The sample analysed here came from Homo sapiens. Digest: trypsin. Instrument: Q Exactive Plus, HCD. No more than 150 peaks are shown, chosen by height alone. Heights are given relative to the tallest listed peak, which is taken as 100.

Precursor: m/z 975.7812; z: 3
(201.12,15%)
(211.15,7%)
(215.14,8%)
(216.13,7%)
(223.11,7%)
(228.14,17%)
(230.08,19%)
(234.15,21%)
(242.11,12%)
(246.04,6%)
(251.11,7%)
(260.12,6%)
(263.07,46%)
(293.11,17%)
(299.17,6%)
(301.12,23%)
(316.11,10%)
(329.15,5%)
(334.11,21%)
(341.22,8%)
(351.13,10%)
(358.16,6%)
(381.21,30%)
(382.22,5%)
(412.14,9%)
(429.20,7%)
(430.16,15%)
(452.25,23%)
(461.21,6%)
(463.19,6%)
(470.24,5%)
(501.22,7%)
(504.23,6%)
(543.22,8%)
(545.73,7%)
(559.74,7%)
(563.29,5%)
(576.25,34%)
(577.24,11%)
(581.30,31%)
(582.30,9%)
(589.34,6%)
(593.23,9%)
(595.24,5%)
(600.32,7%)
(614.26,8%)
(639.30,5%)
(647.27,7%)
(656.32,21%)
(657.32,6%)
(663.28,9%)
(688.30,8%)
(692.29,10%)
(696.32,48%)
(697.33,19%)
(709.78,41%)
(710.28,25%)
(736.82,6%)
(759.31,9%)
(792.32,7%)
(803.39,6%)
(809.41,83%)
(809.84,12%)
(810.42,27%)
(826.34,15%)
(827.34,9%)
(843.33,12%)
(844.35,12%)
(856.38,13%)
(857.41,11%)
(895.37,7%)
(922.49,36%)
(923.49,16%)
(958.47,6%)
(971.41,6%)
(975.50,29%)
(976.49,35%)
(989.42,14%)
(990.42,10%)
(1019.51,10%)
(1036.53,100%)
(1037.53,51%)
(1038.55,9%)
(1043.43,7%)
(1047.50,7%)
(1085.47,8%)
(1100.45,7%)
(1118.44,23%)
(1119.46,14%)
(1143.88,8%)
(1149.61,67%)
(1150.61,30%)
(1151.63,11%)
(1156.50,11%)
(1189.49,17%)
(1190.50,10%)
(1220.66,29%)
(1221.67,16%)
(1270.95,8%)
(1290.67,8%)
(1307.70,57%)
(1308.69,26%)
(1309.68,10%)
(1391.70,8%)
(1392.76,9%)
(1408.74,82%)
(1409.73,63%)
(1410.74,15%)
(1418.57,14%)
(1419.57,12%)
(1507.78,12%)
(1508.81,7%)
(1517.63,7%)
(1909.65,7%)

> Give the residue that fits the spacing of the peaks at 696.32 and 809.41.
The residue matching the gap of 113.09 is leucine or isoleucine (L/I), residue mass 113.08.

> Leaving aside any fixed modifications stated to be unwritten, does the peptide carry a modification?
Yes. What should be reported: oxidation on M2 and a diglycine remnant of ubiquitin on K4.

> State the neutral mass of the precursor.
2924.322 Da, i.e. (m/z − 1.00728) × 3.

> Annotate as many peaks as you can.
201.12 = internal-VT; 216.13 = y2-H2O; 228.14 = internal-IN; 230.08 = internal-ND; 234.15 = y2; 242.11 = internal-TSA-H2O; 251.11 = internal-SY; 260.12 = internal-TSA; 263.07 = b2; 293.11 = internal-YE; 299.17 = internal-AIN; 301.12 = internal-AND; 316.11 = internal-DEA; 329.15 = internal-NDV; 334.11 = b3; 341.22 = internal-INI; 358.16 = internal-IDE; 381.21 = y3; 429.20 = internal-IDEA; 430.16 = internal-EAND; 452.25 = y4; 559.74 = b8++; 576.25 = b4; 581.30 = y5; 582.30 = y5 M+1; 595.24 = b9++; 663.28 = b5; 696.32 = y6; 697.33 = y6 M+1; 709.78 = b11++; 710.28 = b11++ M+1; 759.31 = b12++; 809.41 = y7; 809.84 = b13++; 826.34 = b6; 827.34 = b6 M+1; 844.35 = b14-H2O++; 922.49 = y8; 923.49 = y8 M+1; 989.42 = b7; 990.42 = b7 M+1; 1019.51 = y9-NH3; 1036.53 = y9; 1037.53 = y9 M+1; 1100.45 = b8-H2O; 1118.44 = b8; 1149.61 = y10; 1150.61 = y10 M+1; 1189.49 = b9; 1190.50 = b9 M+1; 1220.66 = y11; 1221.67 = y11 M+1; 1290.67 = y12-NH3; 1307.70 = y12; 1391.70 = y13-NH3; 1408.74 = y13; 1409.73 = y13 M+1; 1410.74 = y13 M+2; 1418.57 = b11; 1419.57 = b11 M+1; 1507.78 = y14; 1517.63 = b12

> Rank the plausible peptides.
  DM(+15.99)AK(+114.04)SYYEANDVTSAINIIDEAFSK	probable, 90%

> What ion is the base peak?
The identity of the m/z 1036.53 peak is y9: the last 9 residues (NIIDEAFSK), charge 1+.

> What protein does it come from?
General transcription factor 3C polypeptide 3 (GTF3C3, Q9Y5Q9), residues 295 to 319.